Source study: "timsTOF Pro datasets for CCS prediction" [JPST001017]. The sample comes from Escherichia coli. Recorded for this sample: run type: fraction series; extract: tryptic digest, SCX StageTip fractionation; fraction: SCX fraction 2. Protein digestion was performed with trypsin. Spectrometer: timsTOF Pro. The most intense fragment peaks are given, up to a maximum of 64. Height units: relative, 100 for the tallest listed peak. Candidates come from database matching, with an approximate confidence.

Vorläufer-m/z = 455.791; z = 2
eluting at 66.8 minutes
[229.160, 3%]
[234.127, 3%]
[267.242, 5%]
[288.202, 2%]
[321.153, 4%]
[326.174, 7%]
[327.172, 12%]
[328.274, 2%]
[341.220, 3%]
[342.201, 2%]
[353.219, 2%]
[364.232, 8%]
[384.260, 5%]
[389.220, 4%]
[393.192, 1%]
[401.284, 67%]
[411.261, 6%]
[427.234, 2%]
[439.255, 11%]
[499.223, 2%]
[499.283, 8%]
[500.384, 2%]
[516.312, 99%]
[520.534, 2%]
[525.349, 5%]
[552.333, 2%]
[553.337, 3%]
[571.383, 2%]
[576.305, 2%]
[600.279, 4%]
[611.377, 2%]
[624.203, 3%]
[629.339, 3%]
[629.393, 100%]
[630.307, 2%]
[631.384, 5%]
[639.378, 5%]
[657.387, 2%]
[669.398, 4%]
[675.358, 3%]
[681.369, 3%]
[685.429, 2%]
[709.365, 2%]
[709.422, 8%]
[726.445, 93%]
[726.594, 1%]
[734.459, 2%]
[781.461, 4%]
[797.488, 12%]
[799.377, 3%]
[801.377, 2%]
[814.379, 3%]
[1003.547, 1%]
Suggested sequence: LAPLDLIR
Certainty: near certain
Lower-ranked matches: n/a
PTMs: none; Cleavages seen: 6 of 7; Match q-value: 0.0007; Species: Escherichia coli
Peak identities: 288.202: y_2, 342.201: int. LDL, 384.260: y_3-NH3, 401.284: y_3, 439.255: int. PLDL, 499.283: y_4-NH3, 516.312: y_4, 552.333: int. PLDLI, 611.377: y_5-H2O, 629.393: y_5, 709.422: y_6-NH3, 726.445: y_6, 797.488: y_7